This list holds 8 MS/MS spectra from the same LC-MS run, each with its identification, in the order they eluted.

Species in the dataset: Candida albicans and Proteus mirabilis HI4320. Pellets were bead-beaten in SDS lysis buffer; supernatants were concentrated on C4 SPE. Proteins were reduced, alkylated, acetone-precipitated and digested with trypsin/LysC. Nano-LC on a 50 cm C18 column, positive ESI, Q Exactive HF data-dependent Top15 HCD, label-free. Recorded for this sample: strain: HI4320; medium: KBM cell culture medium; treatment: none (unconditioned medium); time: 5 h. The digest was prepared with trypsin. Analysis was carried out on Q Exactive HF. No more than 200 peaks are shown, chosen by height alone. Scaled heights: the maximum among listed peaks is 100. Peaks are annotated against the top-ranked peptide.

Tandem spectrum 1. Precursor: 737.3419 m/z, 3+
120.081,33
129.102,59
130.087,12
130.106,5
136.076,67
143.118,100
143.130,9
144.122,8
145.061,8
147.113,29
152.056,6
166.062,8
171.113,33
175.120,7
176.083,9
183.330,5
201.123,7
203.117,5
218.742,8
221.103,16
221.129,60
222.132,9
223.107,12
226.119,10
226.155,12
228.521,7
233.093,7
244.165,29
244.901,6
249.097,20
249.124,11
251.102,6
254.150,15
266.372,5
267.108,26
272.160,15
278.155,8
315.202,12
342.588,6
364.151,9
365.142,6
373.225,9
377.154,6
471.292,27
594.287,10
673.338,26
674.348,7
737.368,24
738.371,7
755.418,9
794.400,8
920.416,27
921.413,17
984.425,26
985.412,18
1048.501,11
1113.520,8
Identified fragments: Imm-F (120.081) | y(1)-H2O (129.102) | y(1)-NH3 (130.087) | y(1)-H2O isotope (130.106) | Imm-Y (136.076) | a(2) (143.118) | a(2) isotope (144.122) | internal SG (145.061) | y(1) (147.113) | b(2) (171.113) | internal SI (201.123) | internal TF-CO (221.129) | internal TF-CO isotope (222.132) | internal YS-CO (223.107) | internal KP (226.155) | internal YS-H2O (233.093) | a(3) (244.165) | internal TF (249.124) | internal YS (251.102) | b(3)-H2O (254.150) | b(3) (272.160) | y(2) (278.155) | internal TFD (364.151) | y(9)-CH4SO (920.416) | y(9)-CH4SO isotope (921.413) | y(9) (984.425) | b(10) (985.412)
Best candidate: GITFDSGGYSIKPSSSM(+15.99)NSMK
Assignment confidence: highly likely, 85%
Close rivals: GITFDSGGYSIKPSSSMNSM(+15.99)K - less likely, 5%
Mods: oxidation on M17
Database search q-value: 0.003
Order not fixed by the main ion series: G1-I2, F4-S10, I11-K12, P13-S19

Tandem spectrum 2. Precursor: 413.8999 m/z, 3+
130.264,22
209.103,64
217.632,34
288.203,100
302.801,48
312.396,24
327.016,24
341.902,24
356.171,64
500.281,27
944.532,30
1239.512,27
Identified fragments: b(2) (209.103) | y(2) (288.203) | b(3) (356.171) | y(4) (500.281)
Best candidate: AHFIISAPDIR
Assignment confidence: highly likely, 90%
Close rivals: none in contention
Mods: none
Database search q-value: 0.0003
Order not fixed by the main ion series: A1-H2, I4-A7, P8-D9, I10-R11

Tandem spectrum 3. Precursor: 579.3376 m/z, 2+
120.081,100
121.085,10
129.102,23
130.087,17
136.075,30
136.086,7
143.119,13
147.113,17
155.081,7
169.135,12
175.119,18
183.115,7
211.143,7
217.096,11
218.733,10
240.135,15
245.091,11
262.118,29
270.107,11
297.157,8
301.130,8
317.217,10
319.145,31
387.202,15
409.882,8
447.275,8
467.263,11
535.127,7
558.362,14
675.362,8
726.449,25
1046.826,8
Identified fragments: Imm-F (120.081) | Imm-F isotope (121.085) | y(1)-H2O (129.102) | y(1)-NH3 (130.087) | y(1) (147.113) | internal LP (211.143) | internal PAA (240.135) | b(2)-NH3 (245.091) | b(2) (262.118) | internal PAAG (297.157) | b(3)-H2O (301.130) | y(3) (317.217) | b(3) (319.145) | internal PAAGIG (467.263) | y(6) (558.362) | y(8) (726.449)
Best candidate: FNGLPAAGIGIK
Assignment confidence: almost certain, 99%
Close rivals: none in contention
Mods: none
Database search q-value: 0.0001
Order not fixed by the main ion series: F1-N2, P5-A6, A7-I9, G10-I11

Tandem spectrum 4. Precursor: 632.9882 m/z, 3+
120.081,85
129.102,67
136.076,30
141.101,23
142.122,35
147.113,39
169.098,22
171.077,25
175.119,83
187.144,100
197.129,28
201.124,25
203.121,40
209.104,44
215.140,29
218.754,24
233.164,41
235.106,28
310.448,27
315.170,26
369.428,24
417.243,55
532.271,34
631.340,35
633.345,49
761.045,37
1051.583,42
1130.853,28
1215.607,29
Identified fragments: y(1) (175.119) | a(2) (187.144) | b(2)-H2O (197.129) | b(2) (215.140) | y(3) (417.243) | y(4) (532.271) | y(5) (631.340) | y(11) (1215.607)
Best candidate: ITC(+57.02)VAHIGDGELVDIER
Assignment confidence: highly likely, 90%
Close rivals: none in contention
Mods: carbamidomethylation on C3
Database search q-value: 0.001
Order not fixed by the main ion series: I1-T2, C3-H6, I7-L12, I15-E16

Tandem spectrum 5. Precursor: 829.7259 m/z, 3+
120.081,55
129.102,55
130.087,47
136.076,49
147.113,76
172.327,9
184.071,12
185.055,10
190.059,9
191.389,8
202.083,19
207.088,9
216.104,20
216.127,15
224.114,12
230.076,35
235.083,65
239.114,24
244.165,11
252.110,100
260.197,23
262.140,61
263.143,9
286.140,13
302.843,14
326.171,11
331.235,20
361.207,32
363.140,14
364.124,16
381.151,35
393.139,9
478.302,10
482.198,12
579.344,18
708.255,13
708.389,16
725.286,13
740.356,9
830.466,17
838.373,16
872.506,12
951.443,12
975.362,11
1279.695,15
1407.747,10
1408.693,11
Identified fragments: Imm-F (120.081) | y(1)-H2O (129.102) | y(1)-NH3 (130.087) | Imm-Y (136.076) | y(1) (147.113) | a(2) (202.083) | b(2) (230.076) | y(2) (262.140) | y(2) isotope (263.143) | internal VEG (286.140) | y(3) (361.207) | b(3) (393.139) | internal DQTH (482.198) | internal PMFHQV (740.356) | y(8) (872.506)
Best candidate: NDYDQTHTPMFHQVEGLIVDK
Assignment confidence: highly likely, 90%
Close rivals: none in contention
Mods: none
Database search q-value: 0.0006
Order not fixed by the main ion series: N1-D2, D4-Q13, V14-I18

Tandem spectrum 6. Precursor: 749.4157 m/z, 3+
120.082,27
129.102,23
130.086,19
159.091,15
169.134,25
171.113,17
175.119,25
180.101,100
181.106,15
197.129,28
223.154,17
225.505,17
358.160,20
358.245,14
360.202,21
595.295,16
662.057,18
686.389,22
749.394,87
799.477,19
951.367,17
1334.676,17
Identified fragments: y(1) (175.119) | b(2)-CH4SO (197.129) | y(3) (360.202) | y(6) (686.389) | y(7) (799.477) | b(12) (1334.676)
Best candidate: LM(+15.99)PVIHALEEQGILVQVANR
Assignment confidence: highly likely, 90%
Close rivals: none in contention
Mods: oxidation on M2
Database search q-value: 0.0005
Order not fixed by the main ion series: L1-G12, V15-V17, A18-N19

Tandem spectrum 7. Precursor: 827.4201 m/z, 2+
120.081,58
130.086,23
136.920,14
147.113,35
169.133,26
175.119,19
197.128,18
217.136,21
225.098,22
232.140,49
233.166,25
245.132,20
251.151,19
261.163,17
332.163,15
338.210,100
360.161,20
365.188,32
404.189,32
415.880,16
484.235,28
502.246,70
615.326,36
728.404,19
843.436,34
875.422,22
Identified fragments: y(1)-NH3 (130.086) | y(1) (147.113) | a(2) (197.128) | internal LM-CO (217.136) | internal HS (225.098) | internal LM (245.132) | internal LH (251.151) | b(3) (338.210) | internal LMD (360.161) | y(3) (365.188) | y(4)-H2O (484.235) | y(4) (502.246) | y(5) (615.326) | y(6) (728.404) | y(7) (843.436)
Best candidate: (-17.03)-QILMDNLDILHSMK
Assignment confidence: almost certain, 99%
Close rivals: none in contention
Mods: cyclisation to pyroglutamate on the N-terminus
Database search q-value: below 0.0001
Order not fixed by the main ion series: Q1-L3, M4-L7, S12-M13

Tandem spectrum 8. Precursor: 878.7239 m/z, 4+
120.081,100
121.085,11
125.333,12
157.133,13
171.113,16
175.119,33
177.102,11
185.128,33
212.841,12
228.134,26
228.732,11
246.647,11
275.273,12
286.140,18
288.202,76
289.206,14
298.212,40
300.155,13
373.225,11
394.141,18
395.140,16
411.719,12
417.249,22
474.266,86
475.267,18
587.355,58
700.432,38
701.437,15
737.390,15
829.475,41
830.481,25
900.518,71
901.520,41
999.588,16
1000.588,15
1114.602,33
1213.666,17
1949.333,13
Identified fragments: Imm-F (120.081) | Imm-F isotope (121.085) | a(2) (157.133) | internal LG (171.113) | y(1) (175.119) | b(2) (185.128) | internal NL (228.134) | internal LGD (286.140) | y(2) (288.202) | y(2) isotope (289.206) | b(3) (298.212) | internal VAE (300.155) | internal FMD (394.141) | y(3) (417.249) | y(4) (474.266) | y(4) isotope (475.267) | y(5) (587.355) | y(6) (700.432) | y(6) isotope (701.437) | y(7) (829.475) | y(7) isotope (830.481) | y(8) (900.518) | y(8) isotope (901.520) | y(9) (999.588) | y(9) isotope (1000.588) | y(10) (1114.602) | b(12) (1213.666)
Best candidate: LALLGDAAHTIHPLAGQGVNLGFMDVAELIGEIR
Assignment confidence: highly likely, 90%
Close rivals: none in contention
Mods: none
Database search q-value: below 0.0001
Order not fixed by the main ion series: L1-A2, L4-H12, P13-M24